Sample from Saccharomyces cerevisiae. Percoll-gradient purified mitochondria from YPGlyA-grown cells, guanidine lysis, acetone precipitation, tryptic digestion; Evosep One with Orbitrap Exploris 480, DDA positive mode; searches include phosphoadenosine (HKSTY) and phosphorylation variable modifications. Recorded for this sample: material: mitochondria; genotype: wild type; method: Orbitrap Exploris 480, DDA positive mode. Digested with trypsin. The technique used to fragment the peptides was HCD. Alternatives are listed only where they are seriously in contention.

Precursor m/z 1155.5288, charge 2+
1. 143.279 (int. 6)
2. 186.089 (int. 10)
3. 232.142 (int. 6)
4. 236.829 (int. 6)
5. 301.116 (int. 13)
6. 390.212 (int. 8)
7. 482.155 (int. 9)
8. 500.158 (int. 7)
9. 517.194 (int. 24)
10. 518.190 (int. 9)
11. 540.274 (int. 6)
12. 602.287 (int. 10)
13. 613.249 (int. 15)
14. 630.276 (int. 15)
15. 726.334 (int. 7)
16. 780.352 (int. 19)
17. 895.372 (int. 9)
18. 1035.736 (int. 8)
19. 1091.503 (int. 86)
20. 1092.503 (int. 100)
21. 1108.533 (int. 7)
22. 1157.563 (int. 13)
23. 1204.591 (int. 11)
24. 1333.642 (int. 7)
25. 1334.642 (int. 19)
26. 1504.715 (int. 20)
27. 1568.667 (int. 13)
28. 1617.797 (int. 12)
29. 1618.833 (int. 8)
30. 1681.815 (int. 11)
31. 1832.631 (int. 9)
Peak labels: y2 +GR 232.142; y4 +SA 390.212; y7 +MMQ 780.352; y8 +D 895.372; y10 +PV 1091.503; y11 +I 1204.591; y12 +E 1333.642; b5 517.194; b6 +I 630.276; b5-NH3 500.158; b6-NH3 613.249; b7-NH3 726.334; int NA 186.089; int DNA 301.116; y10 isotope 1092.503
Proposed peptides:
1. TDNADILSM(+15.99)EIPVDMMQSAGR | fairly high, 90%
Calculated mass: 2309.0338 Da; Share of listed intensity explained: 67%; From protein: Small ribosomal subunit protein bS21m (MRP21, P38175); Position in protein: 56-76; Measured neutral mass: 2309.043 Da; Order taken from the database: T1-D5, L7-M9, P12-V13, M15-Q17, S18-A19, G20-R21